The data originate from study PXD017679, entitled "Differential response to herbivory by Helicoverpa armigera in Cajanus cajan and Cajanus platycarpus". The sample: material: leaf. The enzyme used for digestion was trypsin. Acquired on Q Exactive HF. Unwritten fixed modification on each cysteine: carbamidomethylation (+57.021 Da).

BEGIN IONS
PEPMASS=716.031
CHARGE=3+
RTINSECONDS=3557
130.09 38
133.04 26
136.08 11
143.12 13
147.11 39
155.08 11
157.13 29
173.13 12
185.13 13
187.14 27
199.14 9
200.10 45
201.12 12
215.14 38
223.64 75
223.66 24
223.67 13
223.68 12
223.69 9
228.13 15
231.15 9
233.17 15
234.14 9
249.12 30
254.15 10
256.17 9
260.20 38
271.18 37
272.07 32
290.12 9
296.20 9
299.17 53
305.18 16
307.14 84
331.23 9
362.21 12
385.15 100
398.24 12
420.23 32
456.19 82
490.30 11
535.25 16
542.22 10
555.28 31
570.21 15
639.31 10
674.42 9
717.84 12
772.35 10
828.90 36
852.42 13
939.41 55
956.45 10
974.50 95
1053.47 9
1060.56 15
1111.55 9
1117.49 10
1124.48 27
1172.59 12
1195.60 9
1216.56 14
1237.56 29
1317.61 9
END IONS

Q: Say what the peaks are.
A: 147.11 = y1, 307.14 = y2, 420.23 = y3, 535.25 = y4, 974.50 = y8, 1111.55 = y9, 772.35 = y13^2, 828.90 = y14^2, 490.30 = b4, 674.42 = b6, 1172.59 = b10, 130.09 = y1-NH3, 290.12 = y2-NH3, 362.21 = int. TFI, 555.28 = int. PQTID, 133.04 = C(cam) immonium

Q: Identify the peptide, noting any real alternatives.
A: KTFIIASNCHPQTIDICK
Confidence in the match: 0.99

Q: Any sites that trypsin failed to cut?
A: The enzyme failed to cut after K1, giving a count of 1.

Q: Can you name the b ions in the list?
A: b4, b6 and b10.